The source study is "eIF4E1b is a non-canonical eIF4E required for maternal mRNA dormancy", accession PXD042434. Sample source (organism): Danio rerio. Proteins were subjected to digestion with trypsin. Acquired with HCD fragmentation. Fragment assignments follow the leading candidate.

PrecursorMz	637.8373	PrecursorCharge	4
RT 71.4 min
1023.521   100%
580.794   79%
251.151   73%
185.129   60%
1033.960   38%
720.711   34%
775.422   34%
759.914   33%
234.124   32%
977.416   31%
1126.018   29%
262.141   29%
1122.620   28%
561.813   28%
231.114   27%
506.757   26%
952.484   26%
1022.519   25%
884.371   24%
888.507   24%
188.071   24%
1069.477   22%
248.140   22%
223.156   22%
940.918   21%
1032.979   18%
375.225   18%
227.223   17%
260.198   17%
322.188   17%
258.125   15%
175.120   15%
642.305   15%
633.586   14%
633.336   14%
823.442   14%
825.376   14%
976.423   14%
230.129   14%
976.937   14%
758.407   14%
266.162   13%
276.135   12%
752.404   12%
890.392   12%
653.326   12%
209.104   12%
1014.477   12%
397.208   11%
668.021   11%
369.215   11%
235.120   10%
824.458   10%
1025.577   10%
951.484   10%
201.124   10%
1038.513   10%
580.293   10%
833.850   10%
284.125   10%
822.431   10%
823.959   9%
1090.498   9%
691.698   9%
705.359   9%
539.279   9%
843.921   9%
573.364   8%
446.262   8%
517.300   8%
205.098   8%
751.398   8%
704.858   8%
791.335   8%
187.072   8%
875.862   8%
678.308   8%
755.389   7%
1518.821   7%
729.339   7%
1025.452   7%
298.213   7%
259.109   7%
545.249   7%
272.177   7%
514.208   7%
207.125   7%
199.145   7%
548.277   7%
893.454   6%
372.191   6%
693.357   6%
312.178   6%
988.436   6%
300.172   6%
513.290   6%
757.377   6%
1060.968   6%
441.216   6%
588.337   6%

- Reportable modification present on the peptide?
  No modification to report.

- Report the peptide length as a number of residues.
  Peptide length = 23 residues.

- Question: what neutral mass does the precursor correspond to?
  Computed: 2547.320 Da. Method: (m/z − 1.00728) × 4.

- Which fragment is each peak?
  y2 (262.141); y3 (375.225); y5 (573.364); y7 (775.422); y8 (888.507); y9^2+ (513.290); y10 (1122.620); y10^2+ (561.813); y14 (1518.821); y14^2+ (759.914); y15^2+ (823.959); y18^3+ (668.021); y19^3+ (691.698); y20^3+ (720.711); y21^3+ (758.407); b2 (276.135); y14-NH3^2+ (751.398); b2-H2O (258.125); b2-NH3 (259.109); b3-NH3 (372.191); b9-H2O^2+ (506.757); b13-H2O^2+ (704.858); a2 (248.140); prec-H2O^4+ (633.336); prec-NH3^4+ (633.586); internal PEG (284.125); internal PEGL (397.208); b13-H2O^2+ isotope (705.359); y15^2+ isotope (824.458)

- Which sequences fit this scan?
  QFISASMHKPEGLPHISDVVLDK
Probability: 99%

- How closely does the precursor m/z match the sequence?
  The calculated m/z equals 637.8362; accordingly, the error equals +1.8 ppm.

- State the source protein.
  Eukaryotic translation initiation factor 4 gamma 1a isoform X1 (eif4g1a, A0A8M3B020), residues 655 to 677.

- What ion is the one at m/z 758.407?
  The ion observed at m/z 758.407 is y21^3+. It represents the last 21 residues (ISASMHKPEGLPHISDVVLDK), charge 3+.

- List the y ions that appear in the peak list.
  y2, y3, y5, y7, y8, y9, y10, y14, y15, y18, y19, y20 and y21.